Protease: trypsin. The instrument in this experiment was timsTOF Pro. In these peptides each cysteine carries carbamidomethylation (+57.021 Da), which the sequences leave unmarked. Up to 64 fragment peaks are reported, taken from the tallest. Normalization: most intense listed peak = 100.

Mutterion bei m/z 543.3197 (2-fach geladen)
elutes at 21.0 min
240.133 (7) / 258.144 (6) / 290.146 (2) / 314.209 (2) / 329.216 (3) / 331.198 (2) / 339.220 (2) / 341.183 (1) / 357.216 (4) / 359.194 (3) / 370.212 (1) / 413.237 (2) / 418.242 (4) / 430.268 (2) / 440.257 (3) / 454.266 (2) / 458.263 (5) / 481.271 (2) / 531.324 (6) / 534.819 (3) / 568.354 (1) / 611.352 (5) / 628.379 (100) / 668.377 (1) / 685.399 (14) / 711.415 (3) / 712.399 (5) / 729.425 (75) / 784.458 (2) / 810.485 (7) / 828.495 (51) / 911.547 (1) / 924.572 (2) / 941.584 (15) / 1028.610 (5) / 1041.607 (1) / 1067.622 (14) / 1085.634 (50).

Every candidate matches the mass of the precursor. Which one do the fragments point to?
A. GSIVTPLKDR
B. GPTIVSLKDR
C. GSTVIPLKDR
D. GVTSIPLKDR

Option A.

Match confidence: secure, 99%
Fragment matches: 290.146 is y2, 418.242 is y3, 531.324 is y4, 628.379 is y5, 729.425 is y6, 828.495 is y7, 941.584 is y8, 1028.610 is y9, 258.144 is b3, 357.216 is b4, 458.263 is b5, 611.352 is y5-NH3, 711.415 is y6-H2O, 712.399 is y6-NH3, 810.485 is y7-H2O, 240.133 is b3-H2O, 440.257 is b5-H2O, 329.216 is a4, 430.268 is a5, 1085.634 is p, 314.209 is internal-IVT, 454.266 is internal-PLKD